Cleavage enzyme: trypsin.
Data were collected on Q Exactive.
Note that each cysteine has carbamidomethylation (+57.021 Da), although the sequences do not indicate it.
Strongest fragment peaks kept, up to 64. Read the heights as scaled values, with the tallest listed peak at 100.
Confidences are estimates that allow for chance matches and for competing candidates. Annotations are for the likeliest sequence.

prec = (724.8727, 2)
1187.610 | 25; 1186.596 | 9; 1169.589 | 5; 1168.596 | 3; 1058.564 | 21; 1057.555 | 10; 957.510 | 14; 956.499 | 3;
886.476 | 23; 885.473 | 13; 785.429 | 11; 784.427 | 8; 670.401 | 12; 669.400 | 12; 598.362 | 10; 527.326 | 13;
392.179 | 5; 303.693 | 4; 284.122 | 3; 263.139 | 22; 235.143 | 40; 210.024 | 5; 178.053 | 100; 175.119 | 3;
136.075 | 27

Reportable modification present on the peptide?
No modifications to list.

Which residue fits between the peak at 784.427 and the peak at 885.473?
Between the peaks lies a gap of 101.046, matching threonine (T), for which the residue mass is 101.048.

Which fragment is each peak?
imm Y at 136.075 | y1 at 175.119 | a2 at 235.143 | b2 at 263.139 | b3 at 392.179 | y5 at 527.326 | y6 at 598.362 | y7 at 669.400 | y8 at 784.427 | y9 at 885.473 | y11 at 1057.555 | y12-H2O at 1168.596 | y12 at 1186.596

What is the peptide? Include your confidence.
YVETATDAAGPVVR
Confidence: very strong, 99%

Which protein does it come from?
6-deoxyerythronolide-B synthase (RAM_03170, A0A9R0NR77), residues 906 to 919.

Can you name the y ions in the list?
y1, y5, y6, y7, y8, y9, y11 and y12.

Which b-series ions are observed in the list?
b2 and b3.